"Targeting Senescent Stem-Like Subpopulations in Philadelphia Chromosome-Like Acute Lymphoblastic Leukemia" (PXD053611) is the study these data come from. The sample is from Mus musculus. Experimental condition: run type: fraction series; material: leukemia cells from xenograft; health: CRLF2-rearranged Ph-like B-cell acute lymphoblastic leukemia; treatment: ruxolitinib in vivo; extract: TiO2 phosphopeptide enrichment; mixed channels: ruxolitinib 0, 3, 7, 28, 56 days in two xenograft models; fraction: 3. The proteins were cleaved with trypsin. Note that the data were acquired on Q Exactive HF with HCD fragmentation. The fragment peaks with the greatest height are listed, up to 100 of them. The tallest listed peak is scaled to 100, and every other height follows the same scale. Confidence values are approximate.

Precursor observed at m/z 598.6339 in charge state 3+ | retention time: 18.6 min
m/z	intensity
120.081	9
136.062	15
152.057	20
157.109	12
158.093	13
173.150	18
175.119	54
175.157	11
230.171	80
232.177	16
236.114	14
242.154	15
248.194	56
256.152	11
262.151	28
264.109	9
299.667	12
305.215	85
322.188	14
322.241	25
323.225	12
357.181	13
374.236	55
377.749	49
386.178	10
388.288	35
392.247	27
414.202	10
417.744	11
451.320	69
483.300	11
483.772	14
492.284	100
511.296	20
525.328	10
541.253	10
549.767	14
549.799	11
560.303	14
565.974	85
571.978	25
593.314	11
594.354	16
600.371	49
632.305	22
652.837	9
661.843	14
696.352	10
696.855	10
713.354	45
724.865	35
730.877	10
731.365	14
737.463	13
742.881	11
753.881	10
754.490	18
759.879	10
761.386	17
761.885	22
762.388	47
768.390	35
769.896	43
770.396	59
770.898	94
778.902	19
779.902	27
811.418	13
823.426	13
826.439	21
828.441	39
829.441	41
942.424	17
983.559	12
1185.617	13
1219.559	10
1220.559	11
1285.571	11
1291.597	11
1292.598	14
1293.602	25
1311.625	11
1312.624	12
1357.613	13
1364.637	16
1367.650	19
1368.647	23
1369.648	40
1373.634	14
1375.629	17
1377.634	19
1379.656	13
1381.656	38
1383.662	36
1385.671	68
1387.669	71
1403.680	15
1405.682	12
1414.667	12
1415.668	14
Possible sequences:
1. [+304.2071]-S[+79.9663]HSDNDRFK[+304.2071] 99%
Elemental formula: C61[13C]14H119N18[15N]4O26P
Calculated mass: 1792.8755 Da
Mass error: +2.5 ppm
Share of listed intensity explained: 27%
Backbone bonds with an ion: 6 of 8
Neutral mass: 1792.880 Da
Assigned peaks:
492.28 → y5(2+)
565.97 → p-H3PO4(3+)
305.22 → tag ion
451.32 → y1
377.75 → y3(2+)
713.35 → b4-H3PO4
511.30 → b2-H3PO4
754.49 → y3
942.42 → b6-H3PO4
661.84 → y8(2+)
549.77 → b7-H3PO4(2+)
483.77 → y5-NH3(2+)
1185.62 → y7
737.46 → y3-NH3
357.18 → b4-H3PO4(2+)
983.56 → y5
299.67 → b3-H3PO4(2+)
593.31 → y7(2+)
549.80 → y6(2+)
256.15 → b2-H3PO4(2+)
414.20 → b5-H3PO4(2+)
386.18 → internal NDR
120.08 → imm F
652.84 → y8-H2O(2+)